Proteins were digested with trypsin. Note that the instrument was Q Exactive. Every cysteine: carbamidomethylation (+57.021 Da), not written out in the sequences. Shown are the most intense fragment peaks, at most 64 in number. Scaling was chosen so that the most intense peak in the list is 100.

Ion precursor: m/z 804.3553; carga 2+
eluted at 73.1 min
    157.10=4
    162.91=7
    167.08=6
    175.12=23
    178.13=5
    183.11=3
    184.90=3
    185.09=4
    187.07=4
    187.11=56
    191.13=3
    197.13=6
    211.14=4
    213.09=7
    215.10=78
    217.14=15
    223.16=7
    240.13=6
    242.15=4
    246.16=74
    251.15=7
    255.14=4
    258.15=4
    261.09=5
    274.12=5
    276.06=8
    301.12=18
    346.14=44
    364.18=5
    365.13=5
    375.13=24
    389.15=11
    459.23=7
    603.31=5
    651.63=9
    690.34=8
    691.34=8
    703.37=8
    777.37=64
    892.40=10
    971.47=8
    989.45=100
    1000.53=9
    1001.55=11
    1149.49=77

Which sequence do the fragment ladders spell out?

The neutral mass is 1606.696 Da for the 2+ precursor at m/z 804.3553.

y-ion ladder, read starting at the C-terminus, from H2O plus a proton (19.018):
y1 175.12: +156.10 = R
y2 246.16: +71.04 = A
y? 603.31: +357.15 = a gap, left open
y? 690.34: +87.03 = S
y? 777.37: +87.03 = S
y? 892.40: +115.03 = D
y? 989.45: +97.05 = P
y? 1149.49: +160.04 = C(+57.02)
Subtract the last y ion from the whole peptide (MH+): 458.21 = a gap, left open

b series, read from the N-terminus, starting from a proton (1.007):
b2 215.10: +214.09 = maybe D + V; order not shown
b3 346.14: +131.04 = M
b4 459.23: +113.09 = L/I

Sequence with mass gaps: (214.09 Da)MLCPDSS(357.15 Da)AR. Any L could be I.

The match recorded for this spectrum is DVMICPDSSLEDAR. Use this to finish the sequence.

214.09 = DV (calculated 214.095)
357.15 = LED (calculated 357.154)
The whole peptide comes to 1606.697 Da, against 1606.696 measured.

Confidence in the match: secure
Peak identities:
y1	175.12
y2	246.16
y5	603.31
y6	690.34
y7	777.37
y8	892.40
y9	989.45
y10	1149.49
b2	215.10
b3	346.14
b4	459.23
a2	187.11
internal-PD-CO	185.09
internal-DA	187.07
internal-PD	213.09
internal-IC	274.12